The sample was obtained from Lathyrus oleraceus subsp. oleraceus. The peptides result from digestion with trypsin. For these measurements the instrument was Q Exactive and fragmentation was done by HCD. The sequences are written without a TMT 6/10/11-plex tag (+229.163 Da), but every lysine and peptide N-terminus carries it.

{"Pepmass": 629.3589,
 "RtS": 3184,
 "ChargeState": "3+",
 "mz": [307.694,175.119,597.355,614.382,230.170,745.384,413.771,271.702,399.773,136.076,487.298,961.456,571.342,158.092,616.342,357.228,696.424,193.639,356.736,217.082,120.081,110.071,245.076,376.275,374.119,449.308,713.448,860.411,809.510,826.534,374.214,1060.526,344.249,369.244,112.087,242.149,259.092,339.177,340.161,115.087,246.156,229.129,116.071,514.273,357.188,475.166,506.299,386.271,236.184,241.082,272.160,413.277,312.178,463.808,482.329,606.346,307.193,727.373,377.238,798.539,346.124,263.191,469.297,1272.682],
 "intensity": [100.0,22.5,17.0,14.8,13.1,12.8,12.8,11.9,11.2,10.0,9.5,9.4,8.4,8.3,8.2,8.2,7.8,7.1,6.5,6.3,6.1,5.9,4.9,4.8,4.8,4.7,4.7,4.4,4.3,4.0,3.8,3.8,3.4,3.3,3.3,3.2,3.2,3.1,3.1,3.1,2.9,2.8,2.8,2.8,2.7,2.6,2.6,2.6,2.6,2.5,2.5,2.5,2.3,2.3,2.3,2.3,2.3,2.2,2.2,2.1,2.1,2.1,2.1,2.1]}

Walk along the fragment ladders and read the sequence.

The neutral mass is 1885.055 Da for the 3+ precursor at m/z 629.3589.

y series read C-terminus first; origin at water plus a proton (19.018):
y1 175.119: +156.101 = R
y2 246.156: +71.037 = A
y3 374.214: +128.058 = Q
y4 487.298: +113.084 = L/I
y5 616.342: +129.044 = E
y6 745.384: +129.042 = E
y7 860.411: +115.027 = D
y8 961.456: +101.045 = T
y9 1060.526: +99.070 = V
y11 1272.682: +212.156 = a gap that could be L/I + V
Beyond the last y ion, up to the whole peptide (MH+): 613.38 = an unread stretch

We read the b series from the N-terminus, starting from a proton (1.007):
b1 386.271: +385.264 = R with the terminal +229.16
b3 614.382: +228.111 = a gap that could be D + L/I, or E + V, or M + P
b4 713.448: +99.066 = V
b5 826.534: +113.086 = L/I

Putting the steps together: R[228.111 Da]VLVTDEELQAR. This is not a full sequence. Each L may be isoleucine.

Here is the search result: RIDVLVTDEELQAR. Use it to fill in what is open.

The gap of 228.111 is ID, calculated 228.111.
Total: 1885.047 Da calculated, 1885.055 Da from the precursor.

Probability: 99%
Peak assignments:
- b3^2+, 307.694
- y1, 175.119
- b3-17, 597.355
- b3, 614.382
- cleaved tag, 230.170
- y6, 745.384
- b5^2+, 413.771
- y4, 487.298
- y8, 961.456
- b8^2+, 571.342
- y1-17, 158.092
- y5, 616.342
- b4^2+, 357.228
- b4-17, 696.424
- b1^2+, 193.639
- internal TD, 217.082
- internal DE, 245.076
- internal DEE, 374.119
- b4, 713.448
- y7, 860.411
- b5-17, 809.510
- b5, 826.534
- y3, 374.214
- y9, 1060.526
- immonium R-17, 112.087
- internal LQ, 242.149
- internal EE, 259.092
- y2, 246.156
- y2-17, 229.129
- y3-17, 357.188
- internal TDEE, 475.166
- b1, 386.271
- internal EE-18, 241.082
- internal VLVT, 413.277
- b2-17, 482.329
- y6-18, 727.373
- a5, 798.539
- internal TDE, 346.124
- y11, 1272.682